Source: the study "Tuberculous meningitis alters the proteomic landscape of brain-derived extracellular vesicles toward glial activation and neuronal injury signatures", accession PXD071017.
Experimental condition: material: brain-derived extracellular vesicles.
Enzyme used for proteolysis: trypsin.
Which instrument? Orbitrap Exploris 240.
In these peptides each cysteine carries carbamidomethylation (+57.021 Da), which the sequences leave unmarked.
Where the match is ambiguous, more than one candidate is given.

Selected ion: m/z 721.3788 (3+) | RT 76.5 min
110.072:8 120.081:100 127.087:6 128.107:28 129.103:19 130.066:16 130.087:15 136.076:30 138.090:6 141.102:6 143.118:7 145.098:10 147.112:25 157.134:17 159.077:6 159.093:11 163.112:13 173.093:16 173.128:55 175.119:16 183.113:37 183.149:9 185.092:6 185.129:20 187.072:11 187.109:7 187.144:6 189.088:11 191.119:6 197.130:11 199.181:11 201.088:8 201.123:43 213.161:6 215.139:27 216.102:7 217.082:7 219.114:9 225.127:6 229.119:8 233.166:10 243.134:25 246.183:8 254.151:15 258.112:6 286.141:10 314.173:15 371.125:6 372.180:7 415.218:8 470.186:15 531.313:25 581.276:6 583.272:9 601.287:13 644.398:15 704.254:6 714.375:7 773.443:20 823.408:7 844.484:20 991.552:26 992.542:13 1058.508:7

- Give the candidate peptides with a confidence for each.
  ESGDVLLSGAEIFAELGEVVK
Confidence: 99%

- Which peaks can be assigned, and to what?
  120.081 (imm F), 129.103 (y1-18), 130.087 (y1-17), 147.112 (y1), 173.128 (y3^2), 189.088 (a2), 217.082 (b2), 246.183 (y2), 258.112 (int GAE), 286.141 (int GEV), 314.173 (int AEI), 371.125 (b4-18), 470.186 (b5-18), 531.313 (y5), 583.272 (b6-18), 601.287 (b6), 644.398 (y6), 714.375 (b7), 773.443 (y7), 844.484 (y8), 991.552 (y9), 1058.508 (b11)

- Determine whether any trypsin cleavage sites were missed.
  No.

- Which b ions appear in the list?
  b2, b6, b7 and b11.

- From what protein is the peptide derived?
  Ketimine reductase mu-crystallin (CRYM, G1TCR0), residues 257 to 277.